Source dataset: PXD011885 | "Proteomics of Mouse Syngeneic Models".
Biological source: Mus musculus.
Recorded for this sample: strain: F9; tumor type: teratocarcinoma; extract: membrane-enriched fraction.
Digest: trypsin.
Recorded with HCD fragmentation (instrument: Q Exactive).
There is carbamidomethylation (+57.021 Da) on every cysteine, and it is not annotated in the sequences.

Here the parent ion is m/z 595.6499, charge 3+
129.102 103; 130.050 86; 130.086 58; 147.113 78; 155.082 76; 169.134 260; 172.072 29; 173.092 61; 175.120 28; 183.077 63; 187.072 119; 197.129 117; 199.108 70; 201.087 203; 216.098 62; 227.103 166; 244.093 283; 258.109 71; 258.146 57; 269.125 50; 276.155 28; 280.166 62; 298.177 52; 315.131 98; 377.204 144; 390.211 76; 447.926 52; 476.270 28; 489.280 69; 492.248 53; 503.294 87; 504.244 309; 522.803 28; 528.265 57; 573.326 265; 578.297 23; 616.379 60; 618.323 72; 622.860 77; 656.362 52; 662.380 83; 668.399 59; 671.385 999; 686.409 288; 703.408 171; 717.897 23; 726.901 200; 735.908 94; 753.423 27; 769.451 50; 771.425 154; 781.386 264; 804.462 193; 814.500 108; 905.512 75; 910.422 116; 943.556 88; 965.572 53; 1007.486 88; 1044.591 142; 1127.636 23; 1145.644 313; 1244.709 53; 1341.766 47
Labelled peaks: y1-H2O 129.102, y1-NH3 130.086, y1 147.113, internal PV-CO 169.134, internal EA-CO 173.092, internal EA-H2O 183.077, internal GE 187.072, internal PV 197.129, internal EP-CO 199.108, internal EA 201.087, a3 216.098, internal EP 227.103, b3 244.093, internal GEA 258.109, y2-H2O 258.146, y2 276.155, internal PVT-H2O 280.166, internal PVT 298.177, b4 315.131, y3 377.204, y4 476.270, y9²⁺ 522.803, internal PVTTE 528.265, y10²⁺ 573.326, y11²⁺ 622.860, internal PVTTEK 656.362, y12-H2O²⁺ 662.380, y6-H2O 668.399, y12²⁺ 671.385, y6 686.409, y13-H2O²⁺ 726.901, y13²⁺ 735.908, y14²⁺ 771.425, y7 814.500, y8 943.556, y9 1044.591, y10-H2O 1127.636, y10 1145.644, y11 1244.709, y12 1341.766
Assignment: GGEAEPVTTEKPLVTEK
P(correct): 99%
Theoretical neutral mass: 1783.9204 Da
Mass error: +4.2 ppm
Explained intensity: 71%
Measured neutral mass: 1783.928 Da
Residues whose order the peaks leave open: G1-E3, P12-L13
Probable co-eluting peptide: LAPEYEAAATR, 2+, precursor 596.31. Ions: y1 175.120, y5 489.280, y6 618.323, y7 781.386, y8 910.422, y9 1007.486